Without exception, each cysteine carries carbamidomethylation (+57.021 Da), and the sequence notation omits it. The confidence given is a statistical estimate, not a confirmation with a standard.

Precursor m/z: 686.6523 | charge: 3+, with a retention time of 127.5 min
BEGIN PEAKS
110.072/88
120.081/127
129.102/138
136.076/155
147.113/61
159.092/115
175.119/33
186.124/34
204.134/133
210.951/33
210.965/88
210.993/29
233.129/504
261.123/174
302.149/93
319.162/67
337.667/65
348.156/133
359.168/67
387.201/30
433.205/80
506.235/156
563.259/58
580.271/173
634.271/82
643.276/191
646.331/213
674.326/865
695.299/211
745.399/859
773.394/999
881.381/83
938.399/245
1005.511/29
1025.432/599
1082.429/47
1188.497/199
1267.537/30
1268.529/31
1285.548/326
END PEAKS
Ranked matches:
1. SRDFPAVPYSGWDFNDGK | 99%
Modified residues: none | Formula: C94H128N24O29 | Precursor mass error: +3.5 ppm | Matched intensity: 95% | Backbone bonds with an ion: 15 of 17 | Precursor neutral mass: 2056.935 Da | Order not shown by the fragments: S1-D3
Explained peaks: 773.394 is b7 | 674.326 is b6 | 745.399 is a7 | 1025.432 is y9 | 233.129 is int(PY-CO) | 1285.548 is y11 | 938.399 is y8 | 646.331 is a6 | 695.299 is y6 | 1188.497 is y10 | 643.276 is y11++ | 261.123 is int(PY) | 580.271 is y5 | 506.235 is b4 | 136.076 is imm(Y) | 129.102 is y1-H2O | 348.156 is y6++ | 204.134 is y2 | 120.081 is imm(F) | 159.092 is imm(W) | 302.149 is b5++ | 881.381 is y7 | 634.271 is y11-H2O++ | 433.205 is y4 | 359.168 is b3 | 319.162 is y3 | 337.667 is b6++ | 147.113 is y1 | 186.124 is y2-H2O | 1268.529 is y11-NH3 | 1267.537 is y11-H2O | 387.201 is b7++

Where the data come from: The biological source of the sample is Homo sapiens. Sample conditions: material: stimulated saliva; extract: LysC and trypsin digest; method: nano-LC C18 reversed phase, Q Exactive HF, top12 DDA HCD. Precursor fragmentation: HCD.